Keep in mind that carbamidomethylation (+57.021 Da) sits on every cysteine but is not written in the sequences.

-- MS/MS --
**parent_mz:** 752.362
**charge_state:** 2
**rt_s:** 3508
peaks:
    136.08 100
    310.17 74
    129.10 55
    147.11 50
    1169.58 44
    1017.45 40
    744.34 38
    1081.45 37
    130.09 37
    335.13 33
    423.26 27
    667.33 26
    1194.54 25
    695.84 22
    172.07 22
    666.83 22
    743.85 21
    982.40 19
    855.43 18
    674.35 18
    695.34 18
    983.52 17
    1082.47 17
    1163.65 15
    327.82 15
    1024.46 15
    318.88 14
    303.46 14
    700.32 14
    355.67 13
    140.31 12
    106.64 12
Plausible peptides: {"NGYGEKDMSVLYK": "very strong"}
Share of listed intensity explained: 71%; Backbone bonds with an ion: 9 of 12
Fragment ions: 129.10 (y1-H2O), 130.09 (y1-NH3), 136.08 (immonium Y), 147.11 (y1), 172.07 (b2), 310.17 (y2), 335.13 (b3), 423.26 (y3), 666.83 (y11++), 667.33 (y11++ isotope), 695.34 (y12++), 743.85 (precursor-NH3++), 855.43 (y7), 982.40 (b9), 983.52 (y8), 1081.45 (b10), 1169.58 (y10), 1194.54 (b11)

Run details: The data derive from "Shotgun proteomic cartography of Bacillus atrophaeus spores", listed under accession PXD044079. Taxonomy: Bacillus atrophaeus ATCC 9372. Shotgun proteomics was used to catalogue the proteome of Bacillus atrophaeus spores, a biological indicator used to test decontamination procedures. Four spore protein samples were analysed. Experimental condition: strain: ATCC 9372; material: spores; extract: SDS-PAGE single band, trypsin digest. The proteins were cleaved with trypsin. The spectra were recorded on Q Exactive HF.